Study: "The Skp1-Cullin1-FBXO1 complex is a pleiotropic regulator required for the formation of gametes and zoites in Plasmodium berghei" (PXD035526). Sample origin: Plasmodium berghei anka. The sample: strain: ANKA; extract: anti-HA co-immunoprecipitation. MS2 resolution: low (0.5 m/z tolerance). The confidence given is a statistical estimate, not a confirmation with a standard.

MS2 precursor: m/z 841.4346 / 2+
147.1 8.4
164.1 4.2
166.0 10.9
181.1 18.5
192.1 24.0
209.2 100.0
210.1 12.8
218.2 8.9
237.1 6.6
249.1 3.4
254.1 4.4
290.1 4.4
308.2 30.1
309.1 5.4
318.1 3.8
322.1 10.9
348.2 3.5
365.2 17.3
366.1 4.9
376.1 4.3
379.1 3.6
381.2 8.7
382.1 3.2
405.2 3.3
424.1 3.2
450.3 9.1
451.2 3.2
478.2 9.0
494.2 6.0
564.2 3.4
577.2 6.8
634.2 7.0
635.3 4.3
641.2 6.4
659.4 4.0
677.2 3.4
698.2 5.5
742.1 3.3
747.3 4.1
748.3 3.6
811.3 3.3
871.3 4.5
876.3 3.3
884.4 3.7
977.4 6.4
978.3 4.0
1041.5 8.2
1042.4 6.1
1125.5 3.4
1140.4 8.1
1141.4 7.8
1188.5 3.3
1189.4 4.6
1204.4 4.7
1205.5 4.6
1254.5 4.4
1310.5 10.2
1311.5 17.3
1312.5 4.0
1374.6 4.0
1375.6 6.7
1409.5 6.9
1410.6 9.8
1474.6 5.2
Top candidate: AHVGIYTELGM(+15.99)LYAK, 0.99
PTMs: oxidation on M11 | Chemical formula: C77H120N18O22S | Calculated monoisotopic mass: 1680.8545 Da | Stretches of unproven order: A1-H2, Y6-E8, G10-M11
Peak assignments: 209.2 b2, 308.2 b3, 181.1 a2, 365.2 b4, 450.3 a5, 478.2 b5, 218.2 y2, 381.2 y3, 147.1 y1, 1041.5 y9 or b10, 494.2 y4, 698.2 y6, 366.1 b4 13C, 871.3 b8, 290.1 b3-H2O, 1374.6 y12, 659.4 y11^2, 348.2 b4-NH3, 1188.5 b11, 382.1 y3 13C